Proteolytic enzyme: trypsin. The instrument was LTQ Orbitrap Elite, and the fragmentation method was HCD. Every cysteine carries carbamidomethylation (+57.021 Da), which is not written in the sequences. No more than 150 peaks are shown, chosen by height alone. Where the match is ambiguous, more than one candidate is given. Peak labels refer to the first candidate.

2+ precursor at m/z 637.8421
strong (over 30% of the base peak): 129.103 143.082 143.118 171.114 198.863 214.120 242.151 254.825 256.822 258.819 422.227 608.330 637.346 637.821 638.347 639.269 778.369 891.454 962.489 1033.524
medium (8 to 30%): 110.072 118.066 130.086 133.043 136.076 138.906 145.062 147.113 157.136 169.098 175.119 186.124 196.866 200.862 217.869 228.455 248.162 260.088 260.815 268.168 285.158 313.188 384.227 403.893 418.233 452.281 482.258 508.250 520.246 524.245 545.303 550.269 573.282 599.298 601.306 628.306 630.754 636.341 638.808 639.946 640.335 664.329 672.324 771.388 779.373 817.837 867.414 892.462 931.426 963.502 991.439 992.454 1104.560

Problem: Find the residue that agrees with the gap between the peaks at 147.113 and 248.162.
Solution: Delta = 101.049; match: threonine (T) (residue mass 101.048).

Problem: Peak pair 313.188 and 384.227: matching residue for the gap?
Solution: Difference 71.039, in line with alanine (A) (residue mass 71.037).

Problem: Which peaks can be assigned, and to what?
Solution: 147.113 -> y1 +K, 248.162 -> y2 +T, 422.227 -> y4 +SS, 664.329 -> y6 +NQ, 778.369 -> y7 +N, 891.454 -> y8 +I, 962.489 -> y9 +A, 1033.524 -> y10 +A, 1104.560 -> y11 +A, 171.114 -> b2 +VA, 242.151 -> b3 +A, 313.188 -> b4 +A, 384.227 -> b5 +A, 129.103 -> y1-H2O, 130.086 -> y1-NH3, 143.118 -> a2, 214.120 -> internal AAA, 285.158 -> internal AAAA, 779.373 -> y7 isotope, 892.462 -> y8 isotope

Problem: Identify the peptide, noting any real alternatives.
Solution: VAAAAINNQSSTK (prob. 99%)

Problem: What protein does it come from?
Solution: Eukaryotic translation initiation factor 3 subunit B (PRT1, Q5AGV4), residues 518 to 530.